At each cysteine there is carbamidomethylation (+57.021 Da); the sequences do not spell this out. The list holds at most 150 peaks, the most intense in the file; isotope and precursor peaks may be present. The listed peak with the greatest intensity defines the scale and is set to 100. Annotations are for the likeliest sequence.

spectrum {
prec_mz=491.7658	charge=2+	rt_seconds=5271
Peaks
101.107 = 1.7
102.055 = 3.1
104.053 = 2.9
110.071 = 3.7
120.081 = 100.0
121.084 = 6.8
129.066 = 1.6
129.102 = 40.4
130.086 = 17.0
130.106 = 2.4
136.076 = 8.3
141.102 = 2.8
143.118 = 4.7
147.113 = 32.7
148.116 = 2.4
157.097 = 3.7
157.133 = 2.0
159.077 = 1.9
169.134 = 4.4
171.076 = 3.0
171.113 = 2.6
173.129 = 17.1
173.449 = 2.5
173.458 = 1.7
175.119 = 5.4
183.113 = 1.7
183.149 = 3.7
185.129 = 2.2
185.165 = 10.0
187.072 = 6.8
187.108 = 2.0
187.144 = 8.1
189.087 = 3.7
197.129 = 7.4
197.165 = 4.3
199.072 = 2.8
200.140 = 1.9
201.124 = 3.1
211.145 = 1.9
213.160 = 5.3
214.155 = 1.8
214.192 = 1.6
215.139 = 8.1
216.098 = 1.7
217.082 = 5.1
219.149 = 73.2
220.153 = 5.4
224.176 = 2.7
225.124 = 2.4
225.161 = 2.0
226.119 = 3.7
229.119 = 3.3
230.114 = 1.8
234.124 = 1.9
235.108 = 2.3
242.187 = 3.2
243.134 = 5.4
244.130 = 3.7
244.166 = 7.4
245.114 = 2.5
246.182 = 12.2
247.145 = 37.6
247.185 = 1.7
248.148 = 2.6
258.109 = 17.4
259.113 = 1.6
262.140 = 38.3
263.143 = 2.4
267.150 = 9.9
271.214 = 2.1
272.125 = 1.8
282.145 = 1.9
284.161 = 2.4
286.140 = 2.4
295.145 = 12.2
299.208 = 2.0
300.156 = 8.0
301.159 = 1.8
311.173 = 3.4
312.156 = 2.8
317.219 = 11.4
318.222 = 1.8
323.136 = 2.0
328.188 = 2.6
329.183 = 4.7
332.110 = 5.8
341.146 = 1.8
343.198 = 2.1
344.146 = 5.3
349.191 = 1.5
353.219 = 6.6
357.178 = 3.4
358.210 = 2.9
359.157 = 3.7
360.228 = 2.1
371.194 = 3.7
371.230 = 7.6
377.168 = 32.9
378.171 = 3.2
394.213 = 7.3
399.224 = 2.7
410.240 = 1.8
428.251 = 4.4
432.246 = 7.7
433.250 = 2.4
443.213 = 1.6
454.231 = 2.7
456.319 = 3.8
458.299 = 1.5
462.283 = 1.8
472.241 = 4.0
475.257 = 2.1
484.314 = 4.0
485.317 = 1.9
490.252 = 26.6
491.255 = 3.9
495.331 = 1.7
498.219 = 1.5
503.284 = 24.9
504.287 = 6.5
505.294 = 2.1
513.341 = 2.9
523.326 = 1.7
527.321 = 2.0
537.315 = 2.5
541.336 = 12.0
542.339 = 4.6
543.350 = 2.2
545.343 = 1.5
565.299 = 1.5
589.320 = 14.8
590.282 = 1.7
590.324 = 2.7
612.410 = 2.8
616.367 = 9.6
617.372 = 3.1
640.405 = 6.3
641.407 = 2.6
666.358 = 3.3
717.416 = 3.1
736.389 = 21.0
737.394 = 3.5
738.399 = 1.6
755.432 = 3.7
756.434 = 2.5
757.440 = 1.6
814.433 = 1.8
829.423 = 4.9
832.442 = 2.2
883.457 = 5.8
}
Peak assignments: imm K = 101.107; imm F = 120.081; imm F 13C = 121.084; y1-H2O = 129.102; y1-NH3 = 130.086; y1-H2O 13C = 130.106; y1 = 147.113; y1 13C = 148.116; int VI-CO = 185.165; int ID-CO = 201.124; int VI = 213.160; a2 = 219.149; a2 13C = 220.153; int ID = 229.119; y2-H2O = 244.130; y2-NH3 = 245.114; b2 = 247.145; b2 13C = 248.148; y2 = 262.140; y2 13C = 263.143; int FF-CO = 267.150; int FF = 295.145; int VID = 328.188; int IDD = 344.146; y3-H2O = 359.157; int FVI = 360.228; y3 = 377.168; y3 13C = 378.171; b3 = 394.213; int VIDD = 443.213; y4-H2O = 472.241; int FVID = 475.257; y5 = 589.320; y5 13C = 590.324; y6 = 736.389; y6 13C = 737.394; y6 13C2 = 738.399; y7 = 883.457
Putative IDs: {"VFFVIDDK": 0.99}
Modifications: none
Calculated monoisotopic mass: 981.5171 Da
Error: -0.1 ppm
Backbone bonds with an ion: 6 of 7
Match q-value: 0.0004
Precursor neutral mass: 981.517 Da
Order taken from the database: V4-I5

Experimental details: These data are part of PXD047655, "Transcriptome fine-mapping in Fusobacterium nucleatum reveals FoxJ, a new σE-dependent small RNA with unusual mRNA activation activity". Source species: Fusobacterium nucleatum subsp. nucleatum ATCC 23726. Sample details: strain: ATCC 23726; material: cells; genome: NZ_CP028109.1. The proteins had been digested by trypsin. Instrument used: Orbitrap Fusion. Fragmentation used: HCD.